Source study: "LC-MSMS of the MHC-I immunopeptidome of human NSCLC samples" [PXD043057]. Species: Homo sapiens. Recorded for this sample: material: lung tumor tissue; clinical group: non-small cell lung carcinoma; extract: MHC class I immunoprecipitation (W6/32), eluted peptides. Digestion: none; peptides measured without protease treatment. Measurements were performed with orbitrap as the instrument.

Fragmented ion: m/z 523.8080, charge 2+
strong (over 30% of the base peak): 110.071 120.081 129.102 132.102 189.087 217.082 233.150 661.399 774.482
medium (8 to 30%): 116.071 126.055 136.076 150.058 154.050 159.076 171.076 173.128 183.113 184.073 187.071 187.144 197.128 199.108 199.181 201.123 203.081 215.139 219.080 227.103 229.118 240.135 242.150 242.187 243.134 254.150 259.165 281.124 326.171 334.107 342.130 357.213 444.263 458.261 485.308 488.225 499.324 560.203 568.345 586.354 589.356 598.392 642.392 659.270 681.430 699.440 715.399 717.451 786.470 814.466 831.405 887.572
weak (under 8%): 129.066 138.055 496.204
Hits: {"SELKKEVTL": "favoured", "IDKTKLDTL": "outside chance"}
Peaks accounted for, assuming the first: 132.102 is y1, 189.087 is a2, 215.139 is y2-H2O, 217.082 is b2, 233.150 is y2, 357.213 is int KEV, 458.261 is b4, 485.308 is int KKEV, 499.324 is int ELKK, 568.345 is b5-H2O, 586.354 is b5, 589.356 is y5, 699.440 is y6-H2O, 715.399 is b6, 717.451 is y6, 786.470 is a7, 814.466 is b7